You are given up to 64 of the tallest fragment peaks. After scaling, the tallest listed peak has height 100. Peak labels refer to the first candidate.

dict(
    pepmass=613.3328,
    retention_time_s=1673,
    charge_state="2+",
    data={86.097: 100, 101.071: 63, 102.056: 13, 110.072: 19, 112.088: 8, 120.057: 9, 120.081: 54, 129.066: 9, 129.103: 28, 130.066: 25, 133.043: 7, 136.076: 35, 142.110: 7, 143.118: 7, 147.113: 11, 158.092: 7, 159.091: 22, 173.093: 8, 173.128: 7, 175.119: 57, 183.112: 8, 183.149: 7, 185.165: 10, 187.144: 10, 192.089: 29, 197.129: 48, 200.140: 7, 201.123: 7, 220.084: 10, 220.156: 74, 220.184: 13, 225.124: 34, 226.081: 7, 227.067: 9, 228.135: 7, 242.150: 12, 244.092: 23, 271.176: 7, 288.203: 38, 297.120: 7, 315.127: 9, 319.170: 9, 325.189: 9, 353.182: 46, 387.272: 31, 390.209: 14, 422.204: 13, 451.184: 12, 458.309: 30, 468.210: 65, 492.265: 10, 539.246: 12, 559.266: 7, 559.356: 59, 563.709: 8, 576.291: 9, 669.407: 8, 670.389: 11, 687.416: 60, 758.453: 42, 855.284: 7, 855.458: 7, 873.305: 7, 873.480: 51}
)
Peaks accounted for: 175.119 y1 +R, 288.203 y2 +L, 387.272 y3 +V, 458.309 y4 +A, 559.356 y5 +T, 687.416 y6 +Q, 758.453 y7 +A, 873.480 y8 +D, 225.124 b2 +[-17.0265]-QL, 353.182 b3 +Q, 468.210 b4 +D, 539.246 b5 +A, 158.092 y1-NH3, 271.176 y2-NH3, 669.407 y6-H2O, 670.389 y6-NH3, 492.265 y9-H2O^2, 451.184 b4-NH3, 197.129 a2, 325.189 a3, 173.093 int(TA), 242.150 int(LQ), 244.092 int(QD), 315.127 int(QDA), 86.097 imm L/I, 101.071 imm Q, 112.088 imm R-NH3
Peptide: [-17.0265]-QLQDAQTAVLR
Conf.: 99%
Chemical formula: C52H88N16O18 | Monoisotopic mass: 1224.6463 Da | Mass error: +3.9 ppm | Bonds covered: 9 of 10 | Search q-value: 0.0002 | Source protein: Uncharacterized protein (BN1205_013070, B9PYE0) | Location: 284-294 | Protein's organism: Toxoplasma gondii | Precursor neutral mass: 1224.651 Da

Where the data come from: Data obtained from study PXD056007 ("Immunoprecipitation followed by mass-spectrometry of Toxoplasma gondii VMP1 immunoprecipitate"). This one is from Toxoplasma gondii RH. The study identifies interaction partners of the Toxoplasma gondii protein VMP1. Anti-HA immunoprecipitates from parasites expressing auxin-degradable, HA-tagged VMP1 (not treated with auxin) were compared with immunoprecipitates from the untagged parental line, in three experiments each. Conditions of this sample: strain: RH TIR1; material: tachyzoites grown in human foreskin fibroblasts; genotype: VMP1 auxin-inducible degron, HA-tagged; treatment: no auxin (IAA); time: 48 h post-infection; extract: anti-HA immunoprecipitate. The proteins were cleaved with trypsin. Instrument and fragmentation method: Q Exactive HF, HCD.